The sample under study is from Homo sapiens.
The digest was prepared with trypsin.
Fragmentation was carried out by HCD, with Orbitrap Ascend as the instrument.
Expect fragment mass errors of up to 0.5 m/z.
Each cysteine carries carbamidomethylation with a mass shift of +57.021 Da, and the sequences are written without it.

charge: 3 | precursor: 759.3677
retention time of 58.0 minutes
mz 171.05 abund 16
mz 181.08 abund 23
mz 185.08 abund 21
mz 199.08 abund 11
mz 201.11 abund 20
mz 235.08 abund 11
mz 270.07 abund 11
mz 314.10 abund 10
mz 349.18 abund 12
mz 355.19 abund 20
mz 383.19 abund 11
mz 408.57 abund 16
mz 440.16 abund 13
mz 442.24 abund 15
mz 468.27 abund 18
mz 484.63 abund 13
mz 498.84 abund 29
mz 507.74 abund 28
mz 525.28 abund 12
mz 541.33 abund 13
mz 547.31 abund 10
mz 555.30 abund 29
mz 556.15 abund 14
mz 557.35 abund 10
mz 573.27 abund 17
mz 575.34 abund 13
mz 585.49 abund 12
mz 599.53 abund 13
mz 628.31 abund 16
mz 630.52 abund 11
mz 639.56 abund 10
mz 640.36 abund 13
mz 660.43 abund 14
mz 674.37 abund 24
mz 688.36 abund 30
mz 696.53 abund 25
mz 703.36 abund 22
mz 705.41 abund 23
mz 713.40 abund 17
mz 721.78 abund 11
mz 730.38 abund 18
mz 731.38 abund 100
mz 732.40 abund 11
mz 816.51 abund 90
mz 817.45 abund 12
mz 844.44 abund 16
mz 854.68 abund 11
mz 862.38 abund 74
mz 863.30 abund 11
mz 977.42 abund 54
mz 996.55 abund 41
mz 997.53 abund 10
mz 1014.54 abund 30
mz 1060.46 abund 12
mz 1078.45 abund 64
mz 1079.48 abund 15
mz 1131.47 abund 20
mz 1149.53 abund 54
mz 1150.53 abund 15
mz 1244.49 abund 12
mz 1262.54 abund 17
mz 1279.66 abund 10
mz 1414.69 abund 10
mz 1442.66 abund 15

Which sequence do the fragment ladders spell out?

Taking the precursor at m/z 759.3677 with its charge of 3+, we get a neutral mass of 2275.081 Da.

y series read C-terminus first; origin at water plus a proton (19.018):
y? 185.08: +166.06 = a gap of unknown composition
y? 314.10: +129.02 = E
y? 442.24: +128.14 = K/Q
y? 573.27: +131.03 = M
y? 674.37: +101.10 = T
y? 731.38: +57.01 = G
y? 862.38: +131.00 = M
y? 977.42: +115.04 = D
y? 1078.45: +101.03 = T
y? 1149.53: +71.08 = A
y? 1262.54: +113.01 = L/I
Step from the final y ion to the whole peptide (MH+): 1013.55 = a gap of unknown composition

For the b series, read from the N-terminus and start from a proton (1.007):
b? 468.27: +467.26 = a gap of unknown composition
b? 525.28: +57.01 = G
b? 688.36: +163.08 = Y
b? 816.51: +128.15 = K/Q
b? 1014.54: +198.03 = a gap, perhaps P + T, or V + V
b? 1414.69: +400.15 = a gap of unknown composition

What the steps support is {467.26}GY(K/Q){198.03}LATDMGTM(K/Q)E{166.06}; they leave the rest open. Each L may be isoleucine.

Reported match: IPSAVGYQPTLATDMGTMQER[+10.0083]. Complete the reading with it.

The gap of 467.26 is IPSAV, calculated 467.274.
The gap of 198.03 is PT, calculated 198.100.
The gap of 166.06 is R[+10.0083], calculated 166.109.
Whole peptide: calculated 2275.085 Da, measured 2275.081.

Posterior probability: 98%
Fragment annotation:
731.38 y6
816.51 b8
862.38 y7
1078.45 y9
1149.53 y10
977.42 y8
996.55 b10-H2O
688.36 b7
1014.54 b10
555.30 y4-H2O or b11-H2O++
498.84 b10-H2O++
507.74 b10++
674.37 y5
185.08 y1
1131.47 y10-H2O
468.27 b5
573.27 y4
1262.54 y11
442.24 y3
1442.66 y13-H2O
1150.53 y10 isotope
1079.48 y9 isotope
575.34 y10++
1060.46 y9-H2O
525.28 b6
817.45 b8 isotope
863.30 y7 isotope
732.40 y6 isotope
314.10 y2
997.53 b10-H2O isotope
1414.69 b14